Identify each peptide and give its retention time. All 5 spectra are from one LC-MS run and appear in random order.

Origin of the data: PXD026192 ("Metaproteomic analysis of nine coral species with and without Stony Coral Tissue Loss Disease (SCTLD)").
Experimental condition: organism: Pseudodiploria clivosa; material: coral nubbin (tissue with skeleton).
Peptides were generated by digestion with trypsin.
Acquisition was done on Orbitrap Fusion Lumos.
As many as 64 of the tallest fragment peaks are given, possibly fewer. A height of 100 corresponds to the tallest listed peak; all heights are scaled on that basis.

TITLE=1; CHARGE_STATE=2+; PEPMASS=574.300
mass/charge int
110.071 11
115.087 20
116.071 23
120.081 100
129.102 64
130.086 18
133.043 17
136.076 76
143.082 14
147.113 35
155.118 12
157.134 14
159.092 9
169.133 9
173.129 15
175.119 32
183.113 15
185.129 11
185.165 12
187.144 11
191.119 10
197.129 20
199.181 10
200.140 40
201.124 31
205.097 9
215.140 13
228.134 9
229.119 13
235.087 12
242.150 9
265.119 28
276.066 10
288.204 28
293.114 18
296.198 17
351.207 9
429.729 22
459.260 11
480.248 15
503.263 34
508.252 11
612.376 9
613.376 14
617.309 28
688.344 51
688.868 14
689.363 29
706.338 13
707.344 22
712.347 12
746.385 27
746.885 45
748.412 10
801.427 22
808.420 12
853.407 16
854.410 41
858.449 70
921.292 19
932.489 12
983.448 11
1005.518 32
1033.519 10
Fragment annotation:
147.113,y1 +K
351.207,y3 +GF
480.248,y4 +E
617.309,y5 +H
688.344,y6 +A
801.427,y7 +L
858.449,y8 +G
429.729,y8 2+
1005.518,y9 +F
503.263,y9 2+
143.082,b2 +AA
854.410,b9
129.102,y1-H2O
130.086,y1-NH3
115.087,a2
242.150,int(GLA)
110.071,Imm-H
120.081,Imm-F
Putative peptide: AAFGLAHEGFK (almost certain)
Eluted at 37.3 min

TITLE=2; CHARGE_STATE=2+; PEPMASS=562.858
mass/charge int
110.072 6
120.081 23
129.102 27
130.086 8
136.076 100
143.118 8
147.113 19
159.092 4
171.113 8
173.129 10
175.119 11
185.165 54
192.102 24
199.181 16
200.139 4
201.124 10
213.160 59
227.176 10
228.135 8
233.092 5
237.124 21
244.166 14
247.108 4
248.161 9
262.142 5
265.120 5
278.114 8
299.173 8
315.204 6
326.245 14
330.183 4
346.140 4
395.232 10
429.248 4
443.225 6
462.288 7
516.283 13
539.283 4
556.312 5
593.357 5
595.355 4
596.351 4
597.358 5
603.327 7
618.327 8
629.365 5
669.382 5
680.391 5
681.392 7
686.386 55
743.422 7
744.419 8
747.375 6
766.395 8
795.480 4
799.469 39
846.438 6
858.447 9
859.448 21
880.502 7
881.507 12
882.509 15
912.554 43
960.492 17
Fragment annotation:
147.113,y1 +K
244.166,y2 +P
315.204,y3 +A
429.248,y4 +N
516.283,y5 +S
629.365,y6 +I
686.386,y7 +G
799.469,y8 +L
912.554,y9 +I
213.160,b2 +IV
326.245,b3 +I
129.102,y1-H2O
130.086,y1-NH3
185.165,a2
Putative peptide: IVILGISNAPK (almost certain)
Eluted at 44.3 min

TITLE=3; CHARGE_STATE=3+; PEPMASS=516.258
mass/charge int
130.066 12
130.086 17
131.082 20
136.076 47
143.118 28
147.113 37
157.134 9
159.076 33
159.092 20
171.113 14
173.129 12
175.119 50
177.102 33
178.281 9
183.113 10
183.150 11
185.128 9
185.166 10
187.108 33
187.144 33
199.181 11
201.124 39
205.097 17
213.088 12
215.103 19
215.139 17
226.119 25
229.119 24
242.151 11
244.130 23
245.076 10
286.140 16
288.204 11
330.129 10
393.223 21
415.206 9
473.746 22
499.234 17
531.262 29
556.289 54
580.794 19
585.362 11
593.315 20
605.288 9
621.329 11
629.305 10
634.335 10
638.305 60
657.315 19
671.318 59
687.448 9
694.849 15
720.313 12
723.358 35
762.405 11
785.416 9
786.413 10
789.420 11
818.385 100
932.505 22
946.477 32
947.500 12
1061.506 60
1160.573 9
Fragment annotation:
175.119,y1 +R
393.223,y3 +FA
556.289,y4 +Y
671.318,y5 +D
818.385,y6 +F
946.477,y7 +K
473.746,y7 2+
1061.506,y8 +D
531.262,y8 2+
1160.573,y9 +V
580.794,y9 2+
638.305,y10 2+ +D
694.849,y11 2+ +I
723.358,y12 2+ +G
159.076,b2 +TG
629.305,y10-H2O 2+
131.082,a2
143.118,int(GI-CO)
171.113,int(GI)
187.108,int(DV-CO)
201.124,int(ID-CO)
215.103,int(DV)
229.119,int(ID)
244.130,int(DK)
286.140,int(GID)
330.129,int(DVD)
136.076,Imm-Y
Putative peptide: TGIDVDKFDYFAR (almost certain)
Eluted at 51.1 min

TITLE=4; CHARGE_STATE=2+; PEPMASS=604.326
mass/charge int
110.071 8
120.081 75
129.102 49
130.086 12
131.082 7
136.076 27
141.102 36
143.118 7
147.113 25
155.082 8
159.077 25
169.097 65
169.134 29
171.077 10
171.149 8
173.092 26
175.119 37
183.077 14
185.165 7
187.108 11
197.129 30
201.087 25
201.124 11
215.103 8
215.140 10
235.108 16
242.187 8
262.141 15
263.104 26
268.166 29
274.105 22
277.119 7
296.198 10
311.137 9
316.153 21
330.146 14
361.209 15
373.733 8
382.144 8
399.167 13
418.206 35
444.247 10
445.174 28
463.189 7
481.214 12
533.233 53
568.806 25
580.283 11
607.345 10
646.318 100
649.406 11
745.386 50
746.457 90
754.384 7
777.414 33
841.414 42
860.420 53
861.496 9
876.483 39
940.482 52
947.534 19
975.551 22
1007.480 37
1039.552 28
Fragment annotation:
147.113,y1 +K
262.141,y2 +D
361.209,y3 +V
607.345,y5 +FV
754.384,y6 +M[+15.9949]
841.414,y7 +S
940.482,y8 +V
1039.552,y9 +V
568.806,y10 2+ +P
169.097,b2 +AP
268.166,b3 +V
129.102,y1-H2O
130.086,y1-NH3
777.414,y7-CH4SO
876.483,y8-CH4SO
975.551,y9-CH4SO
141.102,a2
296.198,int(PVV)
382.144,int(SM[+15.9949]F)
481.214,int(VSM[+15.9949]F)
120.081,Imm-F
Putative peptide: APVVSM[+15.9949]FVVDK (almost certain)
Eluted at 40.1 min

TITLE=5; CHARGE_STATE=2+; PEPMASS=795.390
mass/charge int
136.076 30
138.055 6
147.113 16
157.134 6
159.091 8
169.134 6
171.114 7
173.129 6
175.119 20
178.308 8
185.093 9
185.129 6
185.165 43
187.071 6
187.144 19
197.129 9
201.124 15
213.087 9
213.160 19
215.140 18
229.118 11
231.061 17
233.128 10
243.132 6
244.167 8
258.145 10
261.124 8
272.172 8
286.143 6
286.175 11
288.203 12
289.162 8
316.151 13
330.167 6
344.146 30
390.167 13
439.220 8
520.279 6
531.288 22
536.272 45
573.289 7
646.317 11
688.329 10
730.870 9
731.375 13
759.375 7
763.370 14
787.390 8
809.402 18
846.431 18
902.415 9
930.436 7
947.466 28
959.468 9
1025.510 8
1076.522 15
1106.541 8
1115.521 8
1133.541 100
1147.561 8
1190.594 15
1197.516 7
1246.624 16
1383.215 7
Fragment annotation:
175.119,y1 +R
289.162,y2 +N
531.288,y4 +LE
646.317,y5 +D
846.431,y7 +TV
1076.522,y9 +ET
1133.541,y10 +G
1246.624,y11 +I
231.061,b2 +DD
344.146,b3 +L
439.220,b4-H2O
316.151,a3
Putative peptide: DDLIGETTVDLENR (almost certain)
Eluted at 51.1 min